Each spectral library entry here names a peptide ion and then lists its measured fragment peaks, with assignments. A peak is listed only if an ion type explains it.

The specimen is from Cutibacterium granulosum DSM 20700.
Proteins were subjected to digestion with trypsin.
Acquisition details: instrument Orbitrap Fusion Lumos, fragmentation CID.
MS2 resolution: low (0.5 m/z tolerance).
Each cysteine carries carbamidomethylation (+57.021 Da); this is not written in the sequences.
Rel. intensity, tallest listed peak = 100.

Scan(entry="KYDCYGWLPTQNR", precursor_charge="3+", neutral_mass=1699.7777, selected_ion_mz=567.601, masses=[308.26, 364.84, 487.35, 518.40, 519.30, 543.97, 597.35, 615.34, 616.31, 728.39, 973.50, 974.45, 1086.55, 1087.57], heights=[27, 6, 10, 11, 5, 34, 8, 100, 23, 5, 12, 7, 15, 9], assignment=["y5^2", "y6^2", "b7^2", "y4", "y4 isotope", "b8^2", "y5-18", "y5", "y5 isotope", "y6", "b7", "b7 isotope", "b8", "b8 isotope"])
Assignment confidence: high, 99%

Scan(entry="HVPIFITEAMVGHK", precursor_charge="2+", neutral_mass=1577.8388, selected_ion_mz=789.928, masses=[237.19, 341.30, 642.35, 643.34, 672.03, 679.48, 721.50, 771.47, 872.43, 1132.67, 1324.77, 1325.70, 1342.85, 1343.79], heights=[16, 4, 4, 2, 12, 3, 4, 7, 3, 5, 5, 2, 100, 53], assignment=["b2", "y3", "y6", "y6 isotope", "y12^2", "a6", "y13^2", "y7", "y8", "y10", "y12-18", "y12-18 isotope", "y12", "y12 isotope"])
Assignment confidence: high, 99%

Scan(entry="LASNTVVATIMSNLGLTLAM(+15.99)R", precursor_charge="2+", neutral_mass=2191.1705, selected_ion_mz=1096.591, masses=[322.09, 393.30, 506.28, 607.32, 720.49, 777.43, 839.50, 890.51, 953.57, 954.68, 1004.82, 1083.50, 1222.69, 1223.70, 1415.87, 1436.90, 1437.84, 1472.66, 1607.03, 1608.04], heights=[29, 30, 50, 92, 23, 60, 27, 35, 73, 24, 38, 26, 100, 87, 32, 55, 37, 38, 32, 30], assignment=["y2", "y3", "y4", "y5", "y6", "y7", "b9-18", "y8", "b10-17", "b10-17 isotope", "y19^2", "b11-18", "y11", "y11 isotope", "b14", "y13", "y13 isotope", "b15", "y15", "y15 isotope"])
Assignment confidence: high, 99%